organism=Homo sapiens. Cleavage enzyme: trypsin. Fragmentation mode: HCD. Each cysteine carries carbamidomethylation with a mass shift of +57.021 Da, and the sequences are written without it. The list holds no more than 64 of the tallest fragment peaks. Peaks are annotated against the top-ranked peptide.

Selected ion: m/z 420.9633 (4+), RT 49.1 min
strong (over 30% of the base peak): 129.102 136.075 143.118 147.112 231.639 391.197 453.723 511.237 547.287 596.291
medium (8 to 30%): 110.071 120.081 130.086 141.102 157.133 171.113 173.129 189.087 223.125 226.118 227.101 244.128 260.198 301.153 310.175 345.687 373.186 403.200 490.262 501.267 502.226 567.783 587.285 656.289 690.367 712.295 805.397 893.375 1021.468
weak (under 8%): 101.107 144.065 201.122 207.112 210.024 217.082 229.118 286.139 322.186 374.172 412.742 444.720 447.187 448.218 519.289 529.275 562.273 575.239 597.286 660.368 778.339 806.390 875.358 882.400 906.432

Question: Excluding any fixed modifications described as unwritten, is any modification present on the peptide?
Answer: Negative.

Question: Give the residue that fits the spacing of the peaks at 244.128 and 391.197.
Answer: The spacing of 147.069 matches phenylalanine (F), whose residue mass is 147.068.

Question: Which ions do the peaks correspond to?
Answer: 147.112 is y1+ | 310.175 is y2+ | 690.367 is y5+ | 345.687 is y5++ | 805.397 is y6+ | 403.200 is y6++ | 453.723 is y7++ | 1021.468 is y8+ | 511.237 is y8++ | 567.783 is y9++ | 596.291 is y10++ | 244.128 is b2+ | 391.197 is b3+ | 490.262 is b4+ | 547.287 is b5+ | 660.368 is b6+ | 129.102 is y1-H2O+ | 130.086 is y1-NH3+ | 444.720 is y7-H2O++ | 587.285 is y10-H2O++ | 226.118 is b2-H2O+ | 227.101 is b2-NH3+ | 373.186 is b3-H2O+ | 374.172 is b3-NH3+ | 529.275 is b5-H2O+ | 101.107 is a1+ | 519.289 is a5+ | 143.118 is GL-CO internal | 171.113 is GL internal | 189.087 is DT-CO internal | 201.122 is LD-CO internal | 217.082 is DT internal | 229.118 is LD internal | 286.139 is GLD internal | 110.071 is immonium H | 120.081 is immonium F | 136.075 is immonium Y

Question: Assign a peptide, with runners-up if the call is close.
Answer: KDFVGLDTDSRHYK
Confidence: high, 99%

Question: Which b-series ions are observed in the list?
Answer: b2, b3, b4, b5 and b6.

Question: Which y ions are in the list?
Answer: y1, y2, y5, y6, y7, y8, y9 and y10.

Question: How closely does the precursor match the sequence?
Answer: With a calculated m/z of 420.9640, the error comes to -1.6 ppm.